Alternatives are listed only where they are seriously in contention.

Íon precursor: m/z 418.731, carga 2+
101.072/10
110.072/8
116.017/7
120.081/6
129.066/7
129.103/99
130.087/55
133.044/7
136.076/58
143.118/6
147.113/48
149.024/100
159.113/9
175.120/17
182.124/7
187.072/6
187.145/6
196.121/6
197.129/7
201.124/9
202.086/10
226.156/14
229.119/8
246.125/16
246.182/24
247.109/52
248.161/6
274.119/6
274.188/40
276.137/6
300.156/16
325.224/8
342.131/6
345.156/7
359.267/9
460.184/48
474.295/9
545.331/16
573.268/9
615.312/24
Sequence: QYADIVK (confidence 99%)
Mods: none
Formula: C38H61N9O12
Intensity explained: 51%
Backbone bonds with an ion: 5 of 6
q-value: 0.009
From protein: Monocyte differentiation antigen CD14 (CD14, Q9TTT3)
Organism: Equus caballus
Peak annotations:
101.072/10 a1
110.072/8 ?
116.017/7 ?
120.081/6 ?
129.066/7 ?
129.103/99 y1-H2O
130.087/55 y1-NH3
133.044/7 ?
136.076/58 immonium Y
143.118/6 ?
147.113/48 y1
149.024/100 ?
159.113/9 ?
175.120/17 ?
182.124/7 ?
187.072/6 ?
187.145/6 ?
196.121/6 ?
197.129/7 ?
201.124/9 ?
202.086/10 ?
226.156/14 ?
229.119/8 ?
246.125/16 ?
246.182/24 y2
247.109/52 ?
248.161/6 ?
274.119/6 b2-H2O
274.188/40 ?
276.137/6 ?
300.156/16 int ADI
325.224/8 ?
342.131/6 ?
345.156/7 b3-H2O
359.267/9 y3
460.184/48 b4-H2O
474.295/9 y4
545.331/16 y5
573.268/9 b5-H2O
615.312/24 ?

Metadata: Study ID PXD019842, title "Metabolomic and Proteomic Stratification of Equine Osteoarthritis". Taxonomy: Equus caballus. Enzyme used for proteolysis: trypsin. Run on Q Exactive.